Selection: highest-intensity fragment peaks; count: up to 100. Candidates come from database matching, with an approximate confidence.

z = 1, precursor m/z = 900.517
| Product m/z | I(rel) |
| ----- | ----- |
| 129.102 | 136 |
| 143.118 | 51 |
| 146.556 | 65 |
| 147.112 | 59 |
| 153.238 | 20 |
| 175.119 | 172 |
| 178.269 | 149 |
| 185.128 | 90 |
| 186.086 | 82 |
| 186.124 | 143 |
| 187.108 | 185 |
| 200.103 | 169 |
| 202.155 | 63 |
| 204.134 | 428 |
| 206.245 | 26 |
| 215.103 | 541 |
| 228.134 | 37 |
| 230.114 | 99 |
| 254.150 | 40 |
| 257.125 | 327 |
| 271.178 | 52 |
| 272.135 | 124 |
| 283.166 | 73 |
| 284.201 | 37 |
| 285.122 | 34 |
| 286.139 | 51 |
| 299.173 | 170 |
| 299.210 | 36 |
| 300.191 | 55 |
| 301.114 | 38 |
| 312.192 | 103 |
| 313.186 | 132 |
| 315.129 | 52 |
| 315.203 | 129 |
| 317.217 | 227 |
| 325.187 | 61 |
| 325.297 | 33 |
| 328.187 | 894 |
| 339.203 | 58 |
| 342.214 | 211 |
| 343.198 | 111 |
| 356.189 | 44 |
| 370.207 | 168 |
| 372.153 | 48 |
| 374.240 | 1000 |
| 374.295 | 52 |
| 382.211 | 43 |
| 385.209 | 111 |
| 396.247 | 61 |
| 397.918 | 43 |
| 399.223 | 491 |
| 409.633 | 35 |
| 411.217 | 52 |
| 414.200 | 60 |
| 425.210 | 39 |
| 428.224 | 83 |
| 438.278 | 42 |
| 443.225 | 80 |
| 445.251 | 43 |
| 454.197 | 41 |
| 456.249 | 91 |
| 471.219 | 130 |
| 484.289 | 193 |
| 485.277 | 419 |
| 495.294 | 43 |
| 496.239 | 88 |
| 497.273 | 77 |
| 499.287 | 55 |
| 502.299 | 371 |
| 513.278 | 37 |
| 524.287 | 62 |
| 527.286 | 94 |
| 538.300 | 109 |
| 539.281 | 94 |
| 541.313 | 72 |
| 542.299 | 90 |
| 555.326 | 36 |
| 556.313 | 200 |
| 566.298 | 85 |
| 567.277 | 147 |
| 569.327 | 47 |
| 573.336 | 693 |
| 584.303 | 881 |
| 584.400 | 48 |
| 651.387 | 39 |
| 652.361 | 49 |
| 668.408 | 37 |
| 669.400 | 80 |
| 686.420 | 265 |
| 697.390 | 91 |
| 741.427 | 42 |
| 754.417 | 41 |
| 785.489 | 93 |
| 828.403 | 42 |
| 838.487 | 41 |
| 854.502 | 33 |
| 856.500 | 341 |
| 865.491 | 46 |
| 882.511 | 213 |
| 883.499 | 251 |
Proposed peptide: DVIAQGIGK - high, 99%
PTMs: none
Formula: C39H69N11O13
Share of listed intensity explained: 65%
Cleavages seen: 8 of 8
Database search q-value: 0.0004
Measured neutral mass: 899.510 Da
Ions assigned: y1-H2O (129.102), y1 (147.112), IA internal (185.128), QG internal (186.086), y2-H2O (186.124), a2 (187.108), AQ internal (200.103), y2 (204.134), b2 (215.103), GIG internal (228.134), AQG internal (257.125), QGI internal (299.173), y3-H2O (299.210), a3 (300.191), IAQ internal (313.186), y3 (317.217), b3 (328.187), IAQG internal (370.207), y4 (374.240), b4 (399.223), y5-NH3 (485.277), a5 (499.287), y5 (502.299), b5 (527.286), y6-NH3 (556.313), b6-H2O (566.298), b6-NH3 (567.277), y6 (573.336), b6 (584.303), y7-NH3 (669.400), y7 (686.420), b7 (697.390), b8 (754.417), y8 (785.489), precursor-H2O (882.511)

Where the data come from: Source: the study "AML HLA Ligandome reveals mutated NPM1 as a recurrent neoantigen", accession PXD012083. The sample was sourced from Homo sapiens. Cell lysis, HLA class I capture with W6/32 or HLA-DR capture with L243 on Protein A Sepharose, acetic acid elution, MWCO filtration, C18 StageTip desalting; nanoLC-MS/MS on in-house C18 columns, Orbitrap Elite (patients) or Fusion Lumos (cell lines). The sample: clinical group: acute myeloid leukemia; extract: HLA-bound peptides (immunoprecipitation). Enzyme: none (no digestion step). The method of fragmentation was HCD.